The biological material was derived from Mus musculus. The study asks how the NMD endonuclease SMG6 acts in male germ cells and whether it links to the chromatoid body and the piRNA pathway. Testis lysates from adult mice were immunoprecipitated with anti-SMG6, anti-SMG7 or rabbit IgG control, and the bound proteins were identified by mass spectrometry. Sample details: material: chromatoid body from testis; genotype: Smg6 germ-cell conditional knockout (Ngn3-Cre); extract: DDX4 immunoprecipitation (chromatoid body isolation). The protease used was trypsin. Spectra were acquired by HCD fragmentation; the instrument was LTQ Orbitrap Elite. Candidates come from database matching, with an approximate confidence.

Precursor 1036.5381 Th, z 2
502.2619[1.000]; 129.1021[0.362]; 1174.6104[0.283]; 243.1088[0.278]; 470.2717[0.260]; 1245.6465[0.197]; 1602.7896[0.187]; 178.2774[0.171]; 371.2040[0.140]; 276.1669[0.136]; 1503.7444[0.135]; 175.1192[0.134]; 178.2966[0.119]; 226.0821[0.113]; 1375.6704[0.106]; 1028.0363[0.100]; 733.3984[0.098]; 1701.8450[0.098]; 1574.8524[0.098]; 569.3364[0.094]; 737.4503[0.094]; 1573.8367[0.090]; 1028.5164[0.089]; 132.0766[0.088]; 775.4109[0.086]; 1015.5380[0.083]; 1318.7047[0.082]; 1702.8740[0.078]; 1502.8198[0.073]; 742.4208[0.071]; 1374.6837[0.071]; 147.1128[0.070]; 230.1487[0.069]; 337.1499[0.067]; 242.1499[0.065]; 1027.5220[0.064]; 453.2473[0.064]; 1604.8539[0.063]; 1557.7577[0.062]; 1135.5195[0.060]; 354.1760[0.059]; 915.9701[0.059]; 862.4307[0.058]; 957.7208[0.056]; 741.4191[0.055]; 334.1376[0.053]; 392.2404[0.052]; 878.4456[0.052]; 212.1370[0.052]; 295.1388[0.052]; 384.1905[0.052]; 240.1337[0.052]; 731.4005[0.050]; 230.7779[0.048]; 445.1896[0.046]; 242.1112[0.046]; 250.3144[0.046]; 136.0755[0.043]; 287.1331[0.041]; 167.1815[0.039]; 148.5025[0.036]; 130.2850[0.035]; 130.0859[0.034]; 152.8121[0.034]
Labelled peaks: y1 (175.1192), y2 (276.1669), y4 (502.2619), y10 (1174.6104), y11 (1245.6465), y12 (1374.6837), y13 (1503.7444), y14 (1602.7896), b2 (243.1088), b3 (371.2040), b4 (470.2717), b5 (569.3364), b2-NH3 (226.0821), b3-NH3 (354.1760), b4-NH3 (453.2473), precursor-H2O 2+ (1027.5220)
Assignment: NQKVVEEAPSIFLDPETR [0.99]
Chemical formula: C91H146N24O31 | Calculated monoisotopic mass: 2071.0586 Da | Precursor mass error: +1.5 ppm | Intensity explained: 48% | Protein's organism: Mus musculus